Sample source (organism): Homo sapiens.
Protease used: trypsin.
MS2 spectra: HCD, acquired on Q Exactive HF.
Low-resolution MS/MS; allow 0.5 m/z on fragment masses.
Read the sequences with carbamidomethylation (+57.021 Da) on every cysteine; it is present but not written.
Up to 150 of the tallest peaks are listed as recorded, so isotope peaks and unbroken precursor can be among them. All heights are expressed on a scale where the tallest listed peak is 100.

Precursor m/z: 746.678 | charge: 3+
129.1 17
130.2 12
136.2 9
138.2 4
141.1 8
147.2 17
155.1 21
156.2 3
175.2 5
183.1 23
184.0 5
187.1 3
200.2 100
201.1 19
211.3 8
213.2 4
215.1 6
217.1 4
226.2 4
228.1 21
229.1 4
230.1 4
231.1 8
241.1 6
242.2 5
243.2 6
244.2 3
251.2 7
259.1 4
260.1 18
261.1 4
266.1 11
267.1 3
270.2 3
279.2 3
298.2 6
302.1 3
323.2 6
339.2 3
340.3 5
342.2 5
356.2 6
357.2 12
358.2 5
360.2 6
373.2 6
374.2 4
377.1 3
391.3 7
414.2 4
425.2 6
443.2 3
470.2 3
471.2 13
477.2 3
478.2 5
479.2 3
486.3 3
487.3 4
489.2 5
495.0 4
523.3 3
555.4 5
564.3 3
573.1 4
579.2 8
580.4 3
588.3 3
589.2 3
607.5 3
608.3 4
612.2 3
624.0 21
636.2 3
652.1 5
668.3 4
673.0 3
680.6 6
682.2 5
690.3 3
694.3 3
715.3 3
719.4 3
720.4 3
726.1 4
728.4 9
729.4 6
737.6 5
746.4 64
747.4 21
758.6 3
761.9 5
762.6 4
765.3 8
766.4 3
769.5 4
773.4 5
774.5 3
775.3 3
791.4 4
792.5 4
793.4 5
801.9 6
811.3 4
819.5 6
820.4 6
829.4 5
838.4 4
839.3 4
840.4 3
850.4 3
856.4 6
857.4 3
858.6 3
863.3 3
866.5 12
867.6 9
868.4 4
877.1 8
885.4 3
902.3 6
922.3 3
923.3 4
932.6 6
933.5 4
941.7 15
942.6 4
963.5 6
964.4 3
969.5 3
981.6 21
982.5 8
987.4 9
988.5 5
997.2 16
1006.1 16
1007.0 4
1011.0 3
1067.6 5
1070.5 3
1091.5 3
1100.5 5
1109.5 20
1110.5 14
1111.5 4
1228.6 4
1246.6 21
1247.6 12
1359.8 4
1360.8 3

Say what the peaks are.
y1 147.2
y2 260.1
y3 391.3
y4 478.2
y5 579.2
y7 765.3
y8 866.5
y10 1109.5
y11 1246.6
y11++ 624.0
y15++ 877.1
y16++ 941.7
y17++ 1006.1
b2 228.1
b3 357.2
b4 486.3
y1-H2O 129.1
y6-H2O 690.3
b3-H2O 339.2
b12-H2O++ 728.4
a2 200.2
imm(Y) 136.2
y5 M+1 580.4
y7 M+1 766.4
y10 M+1 1110.5
y11 M+1 1247.6

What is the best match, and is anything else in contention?
NLEEDDYLHKDTGETSMLK, 99%

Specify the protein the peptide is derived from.
STEAP1 protein (STEAP1, Q9UHE8), residues 21 to 39.

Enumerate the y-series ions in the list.
y1, y2, y3, y4, y5, y7, y8, y10, y11, y15, y16 and y17.

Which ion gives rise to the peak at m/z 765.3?
The ion y7 accounts for m/z 765.3: the last 7 residues (GETSMLK), charge 1+.